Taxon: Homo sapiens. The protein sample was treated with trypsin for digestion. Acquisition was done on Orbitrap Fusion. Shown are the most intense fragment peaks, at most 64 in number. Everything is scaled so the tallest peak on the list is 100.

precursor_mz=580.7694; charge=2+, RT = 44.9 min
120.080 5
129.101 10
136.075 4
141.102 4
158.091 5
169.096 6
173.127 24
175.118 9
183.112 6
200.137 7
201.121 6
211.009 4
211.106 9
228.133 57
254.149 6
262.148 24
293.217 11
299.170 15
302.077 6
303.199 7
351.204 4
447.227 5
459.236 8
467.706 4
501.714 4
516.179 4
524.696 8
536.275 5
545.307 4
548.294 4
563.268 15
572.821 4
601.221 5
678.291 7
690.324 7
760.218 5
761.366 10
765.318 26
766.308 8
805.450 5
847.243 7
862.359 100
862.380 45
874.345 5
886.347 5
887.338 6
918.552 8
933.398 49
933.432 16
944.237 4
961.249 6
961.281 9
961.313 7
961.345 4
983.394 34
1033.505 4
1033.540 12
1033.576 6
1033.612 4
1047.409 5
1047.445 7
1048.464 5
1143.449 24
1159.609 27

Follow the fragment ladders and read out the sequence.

Precursor m/z = 580.7694, charge = 2+, neutral mass = 1159.524 Da.

y-ion ladder, read starting at the C-terminus, from H2O plus a proton (19.018):
y1 175.118: +156.100 = R
y2 262.148: +87.030 = S
y4 563.268: +301.120 = perhaps D + W (order unknown)
y5 678.291: +115.023 = D
y6 765.318: +87.027 = S
y7 862.359: +97.041 = P
y8 933.398: +71.039 = A
y9 1047.445: +114.047 = N
End of the y ladder to MH+: 113.09 = L/I

b ladder, starting at 1.007 for a proton, read from the N-terminus:
b2 228.133: +227.126 = perhaps A + R, or L/I + N, or Q + V (order unknown)
b3 299.170: +71.037 = A

From these steps alone: LNAPSD(301.120 Da)SR. Read L as L or I.

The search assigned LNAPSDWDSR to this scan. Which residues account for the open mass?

- WD: calculated 301.106, observed 301.120
Calculated mass 1159.526 Da; observed 1159.524 Da.

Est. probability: 0.99
Labelled peaks: 141.10 AP-CO internal, 158.09 y(1)-NH3, 169.10 AP internal, 175.12 y(1), 200.14 a(2), 211.11 b(2)-NH3, 228.13 b(2), 262.15 y(2), 299.17 b(3), 563.27 y(4), 601.22 PSDWD internal, 678.29 y(5), 765.32 y(6), 862.36 y(7), 933.40 y(8), 1047.45 y(9)